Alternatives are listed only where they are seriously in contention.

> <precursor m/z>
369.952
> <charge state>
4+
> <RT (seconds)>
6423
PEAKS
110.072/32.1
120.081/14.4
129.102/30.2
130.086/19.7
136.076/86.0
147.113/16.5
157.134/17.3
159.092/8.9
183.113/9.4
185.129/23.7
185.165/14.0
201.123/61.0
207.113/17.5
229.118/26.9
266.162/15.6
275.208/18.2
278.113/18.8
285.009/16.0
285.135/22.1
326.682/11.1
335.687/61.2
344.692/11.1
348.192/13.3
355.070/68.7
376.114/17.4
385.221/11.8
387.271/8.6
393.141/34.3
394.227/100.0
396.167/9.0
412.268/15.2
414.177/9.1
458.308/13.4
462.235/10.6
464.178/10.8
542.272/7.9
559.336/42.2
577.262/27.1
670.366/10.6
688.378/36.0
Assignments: 147.113: y1+; 275.208: y2+; 412.268: y3+; 559.336: y4+; 688.378: y5+; 344.692: y5++; 394.227: y6++; 185.129: b2+; 348.192: b3+; 462.235: b4+; 577.262: b5+; 129.102: y1-H2O+; 130.086: y1-NH3+; 670.366: y5-H2O+; 335.687: y5-H2O++; 385.221: y6-H2O++; 157.134: a2+; 201.123: internal DL-CO; 229.118: internal DL; 266.162: internal HK; 278.113: internal YN; 285.135: internal FH; 393.141: internal YND; 396.167: internal EFH-H2O; 414.177: internal EFH; 464.178: internal AYND; 542.272: internal EFHK; 110.072: imm(H); 120.081: imm(F); 136.076: imm(Y)
Best hit: LAYNDLVEFHKK - very high, 99%
PTMs: none | Molecular formula: C69H105N17O19 | Explained intensity: 81% | Bond coverage: 10 of 11

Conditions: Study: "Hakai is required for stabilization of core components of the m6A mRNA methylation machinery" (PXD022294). Sample species: Drosophila melanogaster. The digesting enzyme was trypsin. For these measurements the instrument was Q Exactive Plus and fragmentation was done by HCD.